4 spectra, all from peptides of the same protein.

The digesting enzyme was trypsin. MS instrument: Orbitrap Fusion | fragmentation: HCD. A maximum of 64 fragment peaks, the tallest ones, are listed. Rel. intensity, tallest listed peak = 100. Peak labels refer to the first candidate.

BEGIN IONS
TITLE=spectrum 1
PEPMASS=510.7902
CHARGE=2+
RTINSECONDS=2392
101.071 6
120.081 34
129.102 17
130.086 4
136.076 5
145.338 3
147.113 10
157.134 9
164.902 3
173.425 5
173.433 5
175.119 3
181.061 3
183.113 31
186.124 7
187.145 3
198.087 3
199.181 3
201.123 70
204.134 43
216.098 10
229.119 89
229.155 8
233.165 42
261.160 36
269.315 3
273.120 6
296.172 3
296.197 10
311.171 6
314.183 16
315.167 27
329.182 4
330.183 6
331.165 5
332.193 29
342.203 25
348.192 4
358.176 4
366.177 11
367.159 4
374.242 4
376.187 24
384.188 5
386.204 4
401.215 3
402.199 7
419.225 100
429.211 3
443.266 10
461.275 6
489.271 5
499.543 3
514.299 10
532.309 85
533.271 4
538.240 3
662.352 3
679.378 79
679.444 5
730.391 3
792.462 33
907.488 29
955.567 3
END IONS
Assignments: 147.113 is y1; 204.134 is y2; 332.193 is y3; 419.225 is y4; 532.309 is y5; 679.378 is y6; 792.462 is y7; 907.488 is y8; 229.119 is b2; 342.203 is b3; 489.271 is b4; 129.102 is y1-H2O; 130.086 is y1-NH3; 186.124 is y2-H2O; 314.183 is y3-H2O; 315.167 is y3-NH3; 401.215 is y4-H2O; 402.199 is y4-NH3; 514.299 is y5-H2O; 662.352 is y6-NH3; 201.123 is a2; 461.275 is a4; 198.087 is int. SQ-H2O; 216.098 is int. SQ; 233.165 is int. LF-CO; 261.160 is int. LF; 273.120 is int. SQG; 311.171 is int. LSQ-H2O; 329.182 is int. LSQ; 330.183 is int. FLS-H2O; 348.192 is int. FLS; 374.242 is int. LFL; 376.187 is int. DLF; 386.204 is int. LSQG; 101.071 is imm(Q); 120.081 is imm(F)
Proposed peptide: LDLFLSQGK
Posterior probability: 99%

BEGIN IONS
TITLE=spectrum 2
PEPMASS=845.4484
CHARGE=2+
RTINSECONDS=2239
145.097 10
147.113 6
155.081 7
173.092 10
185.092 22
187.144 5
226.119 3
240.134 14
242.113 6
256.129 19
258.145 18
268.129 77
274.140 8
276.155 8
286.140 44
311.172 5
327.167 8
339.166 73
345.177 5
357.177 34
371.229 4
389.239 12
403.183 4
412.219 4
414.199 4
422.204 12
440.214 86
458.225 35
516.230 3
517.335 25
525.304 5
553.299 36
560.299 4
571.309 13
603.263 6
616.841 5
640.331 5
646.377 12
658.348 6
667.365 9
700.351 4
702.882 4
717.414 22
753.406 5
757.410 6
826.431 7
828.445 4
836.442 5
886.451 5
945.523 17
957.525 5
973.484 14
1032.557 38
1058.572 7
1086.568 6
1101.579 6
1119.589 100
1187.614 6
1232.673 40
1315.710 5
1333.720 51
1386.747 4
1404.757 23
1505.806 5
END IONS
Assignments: 147.113 is y1; 276.155 is y2; 389.239 is y3; 517.335 is y4; 646.377 is y5; 717.414 is y6; 945.523 is y8; 1032.557 is y9; 1119.589 is y10; 560.299 is y10 2+; 1232.673 is y11; 616.841 is y11 2+; 1333.720 is y12; 667.365 is y12 2+; 1404.757 is y13; 702.882 is y13 2+; 1505.806 is y14; 753.406 is y14 2+; 185.092 is b2; 286.140 is b3; 357.177 is b4; 458.225 is b5; 571.309 is b6; 973.484 is b10; 371.229 is y3-H2O; 828.445 is y7-H2O; 1101.579 is y10-H2O; 1315.710 is y12-H2O; 1386.747 is y13-H2O; 268.129 is b3-H2O; 339.166 is b4-H2O; 440.214 is b5-H2O; 553.299 is b6-H2O; 640.331 is b7-H2O; 826.431 is b9-H2O; 258.145 is a3; 836.442 is precursor-H2O 2+; 145.097 is int. AT-CO; 155.081 is int. AT-H2O; 173.092 is int. AT; 256.129 is int. TAT-H2O; 274.140 is int. TAT; 345.177 is int. ATAT; 403.183 is int. SSVE
Proposed peptide: [Acetyl]-AATATLSSVEAEKLEK
Posterior probability: 99%

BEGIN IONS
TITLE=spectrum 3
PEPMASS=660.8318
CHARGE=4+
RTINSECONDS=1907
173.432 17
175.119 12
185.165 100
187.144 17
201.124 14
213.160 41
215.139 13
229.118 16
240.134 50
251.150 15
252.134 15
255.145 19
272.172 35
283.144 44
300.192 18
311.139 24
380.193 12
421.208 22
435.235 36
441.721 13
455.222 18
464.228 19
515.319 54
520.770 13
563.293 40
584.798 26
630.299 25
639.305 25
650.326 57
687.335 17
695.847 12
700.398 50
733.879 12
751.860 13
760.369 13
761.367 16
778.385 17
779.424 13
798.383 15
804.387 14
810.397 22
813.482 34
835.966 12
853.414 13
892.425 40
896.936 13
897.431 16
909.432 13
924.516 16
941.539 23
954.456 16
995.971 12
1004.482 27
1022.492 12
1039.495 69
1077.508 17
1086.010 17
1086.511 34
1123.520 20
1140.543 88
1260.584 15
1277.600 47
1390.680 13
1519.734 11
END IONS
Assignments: 175.119 is y1; 272.172 is y2; 435.235 is y3; 563.293 is y4; 650.326 is y5; 778.385 is y6; 892.425 is y7; 1039.495 is y8; 1140.543 is y9; 1277.600 is y10; 639.305 is y10 2+; 1390.680 is y11; 695.847 is y11 2+; 1519.734 is y12; 760.369 is y12 2+; 853.414 is y14 2+; 896.936 is y15 2+; 1004.482 is y17 2+; 1086.010 is y18 2+; 213.160 is b2; 255.145 is y2-NH3; 1123.520 is y9-NH3; 1260.584 is y10-NH3; 630.299 is y10-H2O 2+; 687.335 is y11-NH3 2+; 751.860 is y12-NH3 2+; 995.971 is y17-NH3 2+; 185.165 is a2; 201.124 is int. VE-CO; 229.118 is int. VE; 251.150 is int. IH; 380.193 is int. EIH; 421.208 is int. EKY; 897.431 is y15 2+ iso1; 1086.511 is y18 2+ iso1
Proposed peptide: IVEKYTNSSVEIHTFNQSQYPR
Posterior probability: 99%

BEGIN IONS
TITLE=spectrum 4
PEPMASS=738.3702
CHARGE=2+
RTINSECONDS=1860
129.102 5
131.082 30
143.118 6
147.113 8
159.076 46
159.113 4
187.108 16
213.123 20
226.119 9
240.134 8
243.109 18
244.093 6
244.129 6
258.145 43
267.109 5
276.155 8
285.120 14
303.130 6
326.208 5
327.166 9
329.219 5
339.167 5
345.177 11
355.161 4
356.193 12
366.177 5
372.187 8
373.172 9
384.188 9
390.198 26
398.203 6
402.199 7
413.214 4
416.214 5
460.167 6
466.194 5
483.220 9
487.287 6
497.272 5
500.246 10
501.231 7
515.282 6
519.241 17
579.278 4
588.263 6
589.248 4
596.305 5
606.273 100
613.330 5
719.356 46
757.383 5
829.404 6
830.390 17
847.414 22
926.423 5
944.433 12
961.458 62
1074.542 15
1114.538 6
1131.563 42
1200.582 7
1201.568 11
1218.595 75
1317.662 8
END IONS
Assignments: 147.113 is y1; 276.155 is y2; 390.198 is y3; 519.241 is y4; 606.273 is y5; 719.356 is y6; 847.414 is y7; 961.458 is y8; 1074.542 is y9; 1131.563 is y10; 1218.595 is y11; 1317.662 is y12; 159.076 is b2; 258.145 is b3; 345.177 is b4; 402.199 is b5; 515.282 is b6; 757.383 is b8; 1200.582 is b12; 129.102 is y1-H2O; 372.187 is y3-H2O; 373.172 is y3-NH3; 501.231 is y4-H2O; 588.263 is y5-H2O; 589.248 is y5-NH3; 829.404 is y7-H2O; 830.390 is y7-NH3; 944.433 is y8-NH3; 1114.538 is y10-NH3; 1201.568 is y11-NH3; 240.134 is b3-H2O; 327.166 is b4-H2O; 384.188 is b5-H2O; 497.272 is b6-H2O; 131.082 is a2; 487.287 is a6; 159.113 is int. VS-CO; 187.108 is int. VS; 226.119 is int. VSG-H2O; 243.109 is int. NQ; 244.093 is int. EN; 244.129 is int. VSG; 356.193 is int. LNQ; 413.214 is int. GLNQ; 460.167 is int. SENE
Proposed peptide: SAVSGLNQISENEK
Posterior probability: 99%

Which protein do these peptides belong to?
UTP--glucose-1-phosphate uridylyltransferase (BVRB_4g096640, A0A0J8BDJ4, Beta vulgaris).

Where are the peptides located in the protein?
AATATLSSVEAEKLEK (2-17), SAVSGLNQISENEK (20-33), IVEKYTNSSVEIHTFNQSQYPR (153-174), LDLFLSQGK (212-220).

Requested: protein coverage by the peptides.
In residues: 61 of 476, or 13%.